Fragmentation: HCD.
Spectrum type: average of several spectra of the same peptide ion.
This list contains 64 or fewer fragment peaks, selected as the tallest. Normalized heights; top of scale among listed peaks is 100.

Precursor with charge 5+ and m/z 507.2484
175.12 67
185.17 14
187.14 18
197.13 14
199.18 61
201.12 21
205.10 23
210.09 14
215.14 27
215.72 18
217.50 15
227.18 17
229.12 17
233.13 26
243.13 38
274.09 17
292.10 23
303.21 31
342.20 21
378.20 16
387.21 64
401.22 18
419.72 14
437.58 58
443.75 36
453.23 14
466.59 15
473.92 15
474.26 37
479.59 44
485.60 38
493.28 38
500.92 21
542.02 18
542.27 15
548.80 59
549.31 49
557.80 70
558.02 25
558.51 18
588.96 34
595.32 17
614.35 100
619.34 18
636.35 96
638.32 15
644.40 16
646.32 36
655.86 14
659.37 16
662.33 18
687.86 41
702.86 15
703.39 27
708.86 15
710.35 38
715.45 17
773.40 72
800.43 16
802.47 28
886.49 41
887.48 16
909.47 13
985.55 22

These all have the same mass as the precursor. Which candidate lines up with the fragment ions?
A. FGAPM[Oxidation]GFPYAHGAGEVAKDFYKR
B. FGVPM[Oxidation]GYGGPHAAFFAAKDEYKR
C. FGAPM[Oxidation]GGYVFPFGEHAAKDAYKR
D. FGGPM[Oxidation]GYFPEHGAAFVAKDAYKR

B, FGVPM[Oxidation]GYGGPHAAFFAAKDEYKR.

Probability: 99%
Ion assignments:
175.12 → y1
303.21 → y2
595.32 → y4
710.35 → y5
419.72 → y6++
909.47 → y7
708.86 → y12++
588.96 → y16+++
662.33 → y18+++
205.10 → b2
401.22 → b4